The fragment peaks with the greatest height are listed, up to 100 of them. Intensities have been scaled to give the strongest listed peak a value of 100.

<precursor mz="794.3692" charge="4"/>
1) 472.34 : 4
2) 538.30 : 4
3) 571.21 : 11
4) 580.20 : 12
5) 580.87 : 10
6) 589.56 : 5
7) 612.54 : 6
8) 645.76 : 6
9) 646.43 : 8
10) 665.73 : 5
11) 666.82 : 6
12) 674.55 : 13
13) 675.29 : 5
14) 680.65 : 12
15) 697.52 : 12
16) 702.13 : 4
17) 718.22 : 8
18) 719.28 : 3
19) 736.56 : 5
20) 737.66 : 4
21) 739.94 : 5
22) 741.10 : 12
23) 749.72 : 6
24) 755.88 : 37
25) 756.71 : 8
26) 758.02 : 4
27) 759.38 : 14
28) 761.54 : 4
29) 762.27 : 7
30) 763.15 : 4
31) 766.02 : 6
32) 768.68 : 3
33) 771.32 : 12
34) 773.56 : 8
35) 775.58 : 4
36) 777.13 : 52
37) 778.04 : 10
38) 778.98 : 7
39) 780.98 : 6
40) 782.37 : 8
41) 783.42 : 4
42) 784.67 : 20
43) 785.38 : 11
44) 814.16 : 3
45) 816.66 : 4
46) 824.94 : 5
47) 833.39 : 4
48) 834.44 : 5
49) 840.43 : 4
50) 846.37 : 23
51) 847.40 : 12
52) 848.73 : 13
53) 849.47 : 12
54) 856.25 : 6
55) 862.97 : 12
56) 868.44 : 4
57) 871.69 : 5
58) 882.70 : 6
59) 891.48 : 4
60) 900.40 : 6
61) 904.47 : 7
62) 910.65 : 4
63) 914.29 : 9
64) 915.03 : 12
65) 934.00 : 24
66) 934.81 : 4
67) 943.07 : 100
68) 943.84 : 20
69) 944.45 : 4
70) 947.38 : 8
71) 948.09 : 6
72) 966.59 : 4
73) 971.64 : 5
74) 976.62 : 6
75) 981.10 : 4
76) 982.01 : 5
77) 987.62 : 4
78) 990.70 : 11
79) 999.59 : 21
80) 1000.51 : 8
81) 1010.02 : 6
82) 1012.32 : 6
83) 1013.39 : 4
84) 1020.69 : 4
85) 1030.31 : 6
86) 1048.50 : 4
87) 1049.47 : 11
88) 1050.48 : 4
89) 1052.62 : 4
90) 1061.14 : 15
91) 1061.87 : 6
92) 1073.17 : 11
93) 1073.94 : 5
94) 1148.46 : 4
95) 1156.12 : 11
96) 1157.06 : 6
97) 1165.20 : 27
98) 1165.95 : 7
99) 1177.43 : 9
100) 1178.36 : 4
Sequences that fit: {"C[+57.0215]PEALFQPSFLGMESSGIHETTYNSIMK": 0.90}
Mods: carbamidomethylation on C1; Calculated mass: 3173.4508 Da; Mass error: -1.0 ppm; Matched intensity: 37%; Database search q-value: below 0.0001; Observed mass: 3173.448 Da
Fragment annotation:
571.21 → b5
697.52 → y12++
718.22 → b6
719.28 → b6 13C
741.10 → y13++
777.13 → y21+++
784.67 → y14++
846.37 → b7
847.40 → b7 13C
848.73 → y15++
914.29 → y16++
943.07 → y17++
999.59 → y18++
1073.17 → y19++
1165.20 → y21++
1177.43 → b10
1178.36 → b10 13C

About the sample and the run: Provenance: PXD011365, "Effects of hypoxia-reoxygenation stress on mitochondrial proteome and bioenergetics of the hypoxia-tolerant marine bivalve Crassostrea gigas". This sample is of Magallana gigas origin. Experimental condition: material: gill mitochondria; extract: phosphoprotein-enriched mitochondrial proteins. Digested with trypsin. MS2 resolution: low (0.5 m/z tolerance).